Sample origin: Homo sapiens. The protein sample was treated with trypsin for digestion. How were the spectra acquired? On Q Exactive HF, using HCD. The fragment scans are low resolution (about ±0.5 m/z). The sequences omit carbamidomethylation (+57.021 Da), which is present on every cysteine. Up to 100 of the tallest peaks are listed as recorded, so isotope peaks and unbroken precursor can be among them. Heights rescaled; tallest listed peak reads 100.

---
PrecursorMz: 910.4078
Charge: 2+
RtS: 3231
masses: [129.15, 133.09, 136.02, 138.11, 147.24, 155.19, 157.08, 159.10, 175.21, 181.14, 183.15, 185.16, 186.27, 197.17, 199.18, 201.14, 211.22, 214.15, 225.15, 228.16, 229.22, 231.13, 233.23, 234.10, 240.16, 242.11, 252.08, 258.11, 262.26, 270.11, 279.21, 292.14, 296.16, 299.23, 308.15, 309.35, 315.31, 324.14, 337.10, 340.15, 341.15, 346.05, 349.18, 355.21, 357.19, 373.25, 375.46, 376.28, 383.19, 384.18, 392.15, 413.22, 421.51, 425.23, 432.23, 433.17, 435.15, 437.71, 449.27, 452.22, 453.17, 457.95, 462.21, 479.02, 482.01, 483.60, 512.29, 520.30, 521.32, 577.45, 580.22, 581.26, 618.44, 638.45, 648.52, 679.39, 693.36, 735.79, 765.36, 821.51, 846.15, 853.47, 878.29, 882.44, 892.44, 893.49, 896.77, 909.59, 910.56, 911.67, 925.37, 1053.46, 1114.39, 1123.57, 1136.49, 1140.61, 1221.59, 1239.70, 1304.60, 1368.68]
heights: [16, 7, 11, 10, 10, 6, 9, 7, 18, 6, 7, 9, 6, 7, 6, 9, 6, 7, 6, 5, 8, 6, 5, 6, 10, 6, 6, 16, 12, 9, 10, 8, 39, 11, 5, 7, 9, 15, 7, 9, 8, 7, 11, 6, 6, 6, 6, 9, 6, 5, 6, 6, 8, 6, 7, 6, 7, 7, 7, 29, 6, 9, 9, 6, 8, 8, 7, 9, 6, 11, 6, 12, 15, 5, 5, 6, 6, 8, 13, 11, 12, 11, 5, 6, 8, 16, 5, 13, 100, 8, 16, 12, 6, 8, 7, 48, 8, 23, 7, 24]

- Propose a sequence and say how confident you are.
  * CYQEVSQCFGVLSSR	confident, 99%

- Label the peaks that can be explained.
  133.09 (a1), 136.02 (imm. Y), 175.21 (y1), 262.26 (y2), 296.16 (a2), 324.14 (b2), 349.18 (y3), 435.15 (b3-NH3), 452.22 (b3), 453.17 (b3 M+1), 462.21 (y4), 581.26 (b4), 618.44 (y6), 765.36 (y7), 925.37 (y8), 1053.46 (y9), 1123.57 (y10-NH3), 1140.61 (y10), 1239.70 (y11), 1368.68 (y12)